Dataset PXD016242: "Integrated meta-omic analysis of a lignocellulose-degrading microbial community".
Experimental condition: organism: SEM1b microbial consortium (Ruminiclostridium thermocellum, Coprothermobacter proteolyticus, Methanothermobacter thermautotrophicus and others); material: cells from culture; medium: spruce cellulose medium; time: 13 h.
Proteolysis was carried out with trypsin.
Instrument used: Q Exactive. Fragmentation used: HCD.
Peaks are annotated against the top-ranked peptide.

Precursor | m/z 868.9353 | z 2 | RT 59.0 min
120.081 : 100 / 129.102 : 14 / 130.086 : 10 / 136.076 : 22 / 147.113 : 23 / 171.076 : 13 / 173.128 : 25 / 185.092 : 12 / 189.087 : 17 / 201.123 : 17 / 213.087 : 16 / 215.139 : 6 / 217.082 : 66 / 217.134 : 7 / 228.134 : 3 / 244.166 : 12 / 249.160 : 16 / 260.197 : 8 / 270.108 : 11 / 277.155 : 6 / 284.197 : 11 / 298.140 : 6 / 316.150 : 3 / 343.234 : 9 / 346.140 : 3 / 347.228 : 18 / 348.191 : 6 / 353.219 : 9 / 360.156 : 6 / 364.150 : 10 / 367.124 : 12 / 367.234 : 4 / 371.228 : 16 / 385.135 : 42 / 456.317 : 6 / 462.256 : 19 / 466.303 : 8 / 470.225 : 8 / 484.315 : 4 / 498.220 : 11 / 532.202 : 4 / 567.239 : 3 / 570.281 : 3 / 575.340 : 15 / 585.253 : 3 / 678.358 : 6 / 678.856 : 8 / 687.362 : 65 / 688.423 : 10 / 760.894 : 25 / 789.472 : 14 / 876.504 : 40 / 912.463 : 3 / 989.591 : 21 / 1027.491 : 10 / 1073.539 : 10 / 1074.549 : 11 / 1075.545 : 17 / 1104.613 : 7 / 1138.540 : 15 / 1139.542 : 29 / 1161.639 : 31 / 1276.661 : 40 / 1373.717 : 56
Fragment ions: y1 +K 147.113; y2 +I 260.197; y3 +S 347.228; y4 +D 462.256; y5 +L 575.340; y6 +L 688.423; y7 +T 789.472; y8 +S 876.504; y9 +L 989.591; y10 +D 1104.613; y11 +G 1161.639; y12 +D 1276.661; y13 +P 1373.717; y13++ 687.362; y14++ +F 760.894; b2 +TD 217.082; b3 +F 364.150; y1-H2O 129.102; y1-NH3 130.086; y13-H2O++ 678.358; b3-H2O 346.140; a2 189.087; int LS-CO 173.128; int PD-CO 185.092; int LS 201.123; int PD 213.087; int TL 215.139; int PDG 270.108; int DLS-H2O 298.140; int DLS 316.150; int DFP 360.156; int PDGD 385.135; int PDGDL 498.220; int PDGDLS 585.253; immonium F 120.081; y13-H2O++ iso1 678.856
Proposed peptides: {"TDFPDGDLSTLLDSIK": "99%"}
Modifications: none | Molecular formula: C76H121N17O29 | Calculated mass: 1735.8516 Da | Share of listed intensity explained: 74% | Backbone bonds with an ion: 14 of 15 | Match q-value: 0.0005 | Protein: Beta-lactamase-like protein (Cthe_1342, A3DF45) | Position in protein: 156-171 | Observed mass: 1735.856 Da | Stretches of unproven order: T1-D2